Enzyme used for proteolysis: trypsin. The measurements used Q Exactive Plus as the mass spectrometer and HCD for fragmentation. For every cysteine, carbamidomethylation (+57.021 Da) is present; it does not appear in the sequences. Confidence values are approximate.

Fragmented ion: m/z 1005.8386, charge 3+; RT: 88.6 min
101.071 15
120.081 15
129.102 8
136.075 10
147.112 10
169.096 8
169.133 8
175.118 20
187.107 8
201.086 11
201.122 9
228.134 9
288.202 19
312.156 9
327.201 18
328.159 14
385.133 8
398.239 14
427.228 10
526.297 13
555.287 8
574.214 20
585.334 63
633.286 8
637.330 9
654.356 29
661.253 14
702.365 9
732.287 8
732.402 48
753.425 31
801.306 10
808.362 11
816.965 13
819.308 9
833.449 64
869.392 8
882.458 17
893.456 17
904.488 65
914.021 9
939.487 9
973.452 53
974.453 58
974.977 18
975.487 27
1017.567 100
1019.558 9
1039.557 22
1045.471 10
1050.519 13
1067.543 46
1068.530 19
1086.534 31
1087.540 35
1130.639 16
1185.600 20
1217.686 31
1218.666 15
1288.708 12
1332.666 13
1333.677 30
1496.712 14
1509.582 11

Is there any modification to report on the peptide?
Yes. Reportable: oxidation on M14.

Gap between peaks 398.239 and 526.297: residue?
The separation is 128.058, consistent with glutamine (Q) at residue mass 128.059.

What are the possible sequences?
1) VVQAQQVEGQPVDM(ox)DSASIIATFPAELR	99%

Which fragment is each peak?
y1 (175.12); y2 (288.20); y5 (585.33); y6 (732.40); y7 (833.45); y8 (904.49); y9 (1017.57); y11 (1217.69); y12 (1288.71); y18^2 (974.98); b3 (327.20); b4 (398.24); b5 (526.30); b6 (654.36); b7 (753.43); b8 (882.46); b9 (939.49); b10 (1067.54); b6-NH3 (637.33); b10-NH3 (1050.52); a10 (1039.56); int. PA (169.10); int. AE (201.09); int. SI (201.12); int. VQ (228.13); int. PVD (312.16); int. QAQ (328.16); int. VQAQ (427.23); int. PVDM(ox)D (574.21); imm(Q) (101.07); imm(F) (120.08)

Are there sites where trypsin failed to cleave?
No missed cleavages.

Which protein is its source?
HECT-type E3 ubiquitin transferase (AXG93_3857s1340, A0A176W5Q2), residues 2884 to 2911; it is shared, with other genes numbering 1.

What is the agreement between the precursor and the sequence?
The calculated m/z comes out at 1005.8412, for an error of -2.6 ppm.

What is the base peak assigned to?
Ion: y9. m/z: 1017.567. Corresponds to the last 9 residues (IATFPAELR), charge 1+.